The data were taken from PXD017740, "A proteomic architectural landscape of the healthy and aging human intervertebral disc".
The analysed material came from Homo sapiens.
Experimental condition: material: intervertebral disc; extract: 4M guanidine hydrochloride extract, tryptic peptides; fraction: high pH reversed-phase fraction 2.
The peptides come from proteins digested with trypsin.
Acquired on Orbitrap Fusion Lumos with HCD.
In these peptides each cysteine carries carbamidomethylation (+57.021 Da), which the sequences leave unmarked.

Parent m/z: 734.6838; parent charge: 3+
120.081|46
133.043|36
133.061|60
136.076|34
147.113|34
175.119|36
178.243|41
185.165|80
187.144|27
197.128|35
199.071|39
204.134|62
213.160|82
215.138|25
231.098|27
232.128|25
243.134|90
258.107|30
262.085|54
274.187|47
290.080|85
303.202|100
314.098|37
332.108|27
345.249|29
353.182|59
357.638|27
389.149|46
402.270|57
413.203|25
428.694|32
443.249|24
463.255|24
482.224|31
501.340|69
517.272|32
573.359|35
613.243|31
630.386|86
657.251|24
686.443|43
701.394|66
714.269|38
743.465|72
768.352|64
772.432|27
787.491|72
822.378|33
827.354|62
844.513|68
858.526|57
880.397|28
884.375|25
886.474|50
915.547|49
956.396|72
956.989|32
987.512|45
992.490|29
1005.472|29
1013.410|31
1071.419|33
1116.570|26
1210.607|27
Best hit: none found